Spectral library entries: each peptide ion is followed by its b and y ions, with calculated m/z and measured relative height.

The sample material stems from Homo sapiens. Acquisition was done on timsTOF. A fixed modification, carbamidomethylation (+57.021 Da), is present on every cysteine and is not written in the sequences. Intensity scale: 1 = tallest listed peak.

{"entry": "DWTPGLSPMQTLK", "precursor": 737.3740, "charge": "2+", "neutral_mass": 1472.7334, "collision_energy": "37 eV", "mz": [302.114, 500.214, 670.320, 717.396, 804.428, 974.534, 1071.587, 1172.634], "intensity": [0.45, 0.39, 0.44, 0.38, 1.00, 0.81, 0.27, 0.43], "assignment": ["b2+", "b4+", "b6+", "y6+", "y7+", "y9+", "y10+", "y11+"]}

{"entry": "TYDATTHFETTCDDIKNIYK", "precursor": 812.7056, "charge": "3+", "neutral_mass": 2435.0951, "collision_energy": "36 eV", "mz": [265.118, 310.176, 380.145, 451.182, 504.772, 537.303, 552.230, 584.787, 635.311, 665.398, 685.835, 750.356, 778.482, 790.337, 829.817, 892.420, 893.509, 937.405, 942.943, 950.407, 993.467, 1008.536, 1028.986, 1063.970, 1066.448, 1086.499, 1168.031, 1168.567, 1268.543, 1269.614], "intensity": [0.23, 0.66, 0.73, 0.29, 0.49, 0.37, 0.34, 1.00, 0.38, 0.31, 0.51, 0.84, 0.52, 0.55, 0.78, 0.39, 0.46, 0.59, 0.65, 0.33, 0.37, 0.45, 0.46, 0.46, 0.34, 0.72, 0.37, 0.27, 0.25, 0.49], "assignment": ["b2+", "y2+", "b3+", "b4+", "y8++", "y4+", "b5+", "y9++", "y10++", "y5+", "y11++", "y12++", "y6+", "b7+", "b14++", "y14++", "y7+", "b8+", "y15++", "b16++", "y16++", "y8+", "y17++", "b18++", "b9+", "y18++", "y19++", "y9+", "b11+", "y10+"]}

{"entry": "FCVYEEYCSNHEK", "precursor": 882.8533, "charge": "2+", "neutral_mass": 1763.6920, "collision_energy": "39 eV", "mz": [308.106, 407.175, 570.238, 614.289, 774.320, 828.323, 937.383, 1066.426, 1151.417, 1195.468, 1358.532, 1457.600], "intensity": [1.00, 0.72, 0.54, 0.67, 0.54, 0.49, 0.60, 0.32, 0.63, 0.51, 0.51, 0.23], "assignment": ["b2+", "b3+", "b4+", "y5+", "y6+", "b6+", "y7+", "y8+", "b8+", "y9+", "y10+", "y11+"]}

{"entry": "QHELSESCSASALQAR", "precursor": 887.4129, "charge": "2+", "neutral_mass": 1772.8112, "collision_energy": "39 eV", "mz": [395.167, 487.299, 595.283, 724.326, 803.437, 1050.500, 1266.574, 1379.658, 1508.701], "intensity": [1.00, 0.43, 0.17, 0.23, 0.17, 0.21, 0.25, 0.28, 0.24], "assignment": ["b3+", "y4+", "b5+", "b6+", "y8+", "y10+", "y12+", "y13+", "y14+"]}

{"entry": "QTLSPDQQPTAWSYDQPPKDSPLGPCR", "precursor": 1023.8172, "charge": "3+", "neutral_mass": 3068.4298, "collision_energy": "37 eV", "mz": [430.230, 612.314, 642.309, 699.361, 786.393, 898.427, 951.944, 1086.513, 1096.527, 1214.571, 1320.611, 1420.669], "intensity": [0.72, 1.00, 0.42, 0.41, 0.98, 0.34, 0.70, 0.46, 0.71, 0.78, 0.63, 0.77], "assignment": ["b4+", "y11++", "b6+", "y6+", "y7+", "b8+", "y16++", "y19++", "b10+", "y21++", "y23++", "y25++"]}

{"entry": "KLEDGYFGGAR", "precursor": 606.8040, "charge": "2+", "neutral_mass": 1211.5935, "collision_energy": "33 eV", "mz": [246.156, 486.256, 507.267, 543.277, 670.331, 706.341, 727.352, 842.379, 971.422, 1084.506], "intensity": [0.36, 1.00, 0.41, 0.53, 0.45, 0.42, 0.52, 0.50, 0.73, 0.17], "assignment": ["y2+", "b4+", "y5+", "b5+", "y6+", "b6+", "y7+", "y8+", "y9+", "y10+"]}

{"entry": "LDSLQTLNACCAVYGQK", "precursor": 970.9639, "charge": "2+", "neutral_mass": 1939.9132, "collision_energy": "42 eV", "mz": [316.150, 332.193, 495.256, 557.293, 594.325, 658.341, 771.425, 825.392, 885.468, 956.505, 985.423, 1056.460, 1170.503, 1283.587, 1384.635, 1512.693], "intensity": [1.00, 0.72, 0.31, 0.28, 0.25, 0.57, 0.52, 0.34, 0.33, 0.57, 0.68, 0.48, 0.49, 0.53, 0.39, 0.31], "assignment": ["b3+", "y3+", "y4+", "b5+", "y5+", "b6+", "b7+", "y7+", "b8+", "b9+", "y8+", "y9+", "y10+", "y11+", "y12+", "y13+"]}

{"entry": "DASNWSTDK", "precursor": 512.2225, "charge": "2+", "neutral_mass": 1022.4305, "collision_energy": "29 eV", "mz": [262.140, 274.103, 363.187, 450.219, 574.226, 636.299, 750.342, 762.305, 837.374, 877.332], "intensity": [0.28, 0.17, 0.27, 0.33, 0.10, 0.16, 1.00, 0.17, 0.57, 0.11], "assignment": ["y2+", "b3+", "y3+", "y4+", "b5+", "y5+", "y6+", "b7+", "y7+", "b8+"]}

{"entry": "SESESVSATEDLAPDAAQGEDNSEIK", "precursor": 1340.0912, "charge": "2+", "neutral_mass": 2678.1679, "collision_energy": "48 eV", "mz": [590.314, 705.341, 777.326, 878.374, 1090.501, 1122.443, 1235.527, 1306.564, 1373.618, 1444.655], "intensity": [0.73, 0.86, 0.43, 0.63, 0.57, 0.74, 0.34, 1.00, 0.61, 0.83], "assignment": ["y5+", "y6+", "b8+", "b9+", "y10+", "b11+", "b12+", "b13+", "y13+", "y14+"]}

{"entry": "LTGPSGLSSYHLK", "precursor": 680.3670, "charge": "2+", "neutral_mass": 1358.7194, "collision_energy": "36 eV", "mz": [397.256, 560.319, 626.351, 647.351, 734.383, 800.415, 847.467, 904.489, 991.521, 1088.573, 1100.537, 1145.595], "intensity": [0.54, 0.76, 0.82, 1.00, 0.92, 0.35, 0.79, 0.56, 0.71, 0.41, 0.62, 0.75], "assignment": ["y3+", "y4+", "b7+", "y5+", "y6+", "b9+", "y7+", "y8+", "y9+", "y10+", "b11+", "y11+"]}

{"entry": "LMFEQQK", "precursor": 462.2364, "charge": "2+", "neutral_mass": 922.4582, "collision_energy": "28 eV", "mz": [245.132, 275.171, 392.200, 403.230, 532.273, 679.341, 810.381], "intensity": [0.32, 0.27, 0.21, 0.39, 0.41, 1.00, 0.32], "assignment": ["b2+", "y2+", "b3+", "y3+", "y4+", "y5+", "y6+"]}